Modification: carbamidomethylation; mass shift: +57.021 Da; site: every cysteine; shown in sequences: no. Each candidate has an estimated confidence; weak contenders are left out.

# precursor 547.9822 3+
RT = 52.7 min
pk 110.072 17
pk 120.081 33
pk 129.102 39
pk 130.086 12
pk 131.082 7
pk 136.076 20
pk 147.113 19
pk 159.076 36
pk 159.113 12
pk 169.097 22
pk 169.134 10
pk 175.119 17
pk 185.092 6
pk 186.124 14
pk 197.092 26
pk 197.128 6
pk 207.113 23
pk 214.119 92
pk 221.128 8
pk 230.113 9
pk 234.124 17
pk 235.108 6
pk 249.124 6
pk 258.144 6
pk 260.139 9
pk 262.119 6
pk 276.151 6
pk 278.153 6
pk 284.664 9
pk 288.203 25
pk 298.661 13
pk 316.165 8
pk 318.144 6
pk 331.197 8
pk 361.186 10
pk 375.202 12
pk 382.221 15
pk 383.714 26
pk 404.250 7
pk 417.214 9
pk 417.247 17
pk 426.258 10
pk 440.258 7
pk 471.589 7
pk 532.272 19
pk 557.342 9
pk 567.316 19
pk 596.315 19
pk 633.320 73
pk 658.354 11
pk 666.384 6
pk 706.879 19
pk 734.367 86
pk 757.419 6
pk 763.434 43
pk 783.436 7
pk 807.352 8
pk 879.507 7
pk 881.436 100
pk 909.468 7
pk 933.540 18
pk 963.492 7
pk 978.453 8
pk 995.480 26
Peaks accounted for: H immonium (110.07); b3-H2O²⁺ (120.08); y1-H2O (129.10); y1-NH3 (130.09); Y immonium (136.08); y1 (147.11); b5-H2O²⁺ (221.13); int AGT (230.11); int GTV (258.14); b6²⁺ (298.66); b8-NH3²⁺ (375.20); y7²⁺ (382.22); b8²⁺ (383.71); y4 (404.25); int PVYG (417.21); b9²⁺ (440.26); y5 (567.32); b6 (596.32); y6 (666.38); y15²⁺ (757.42); y7 (763.43); b9 (879.51); y9 (933.54)
Sequence: KAGTTHLGLPVYGTVK, 0.99
Formula: C75H124N20O21
Calculated monoisotopic mass: 1640.9250 Da
Precursor error: -0.1 ppm
Backbone bonds with an ion: 9 of 15
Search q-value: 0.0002
Source protein: Succinate--CoA ligase [ADP-forming] subunit alpha, mitochondrial (A0A0F7SM56)
Species: Phaffia rhodozyma
Order taken from the database: A2-H6, G13-V15

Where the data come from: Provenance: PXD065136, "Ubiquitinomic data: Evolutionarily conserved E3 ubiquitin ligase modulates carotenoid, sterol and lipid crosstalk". The biological material was derived from Phaffia rhodozyma. Proteins were cut into peptides with trypsin. Spectra were recorded on Q Exactive HF-X using HCD fragmentation.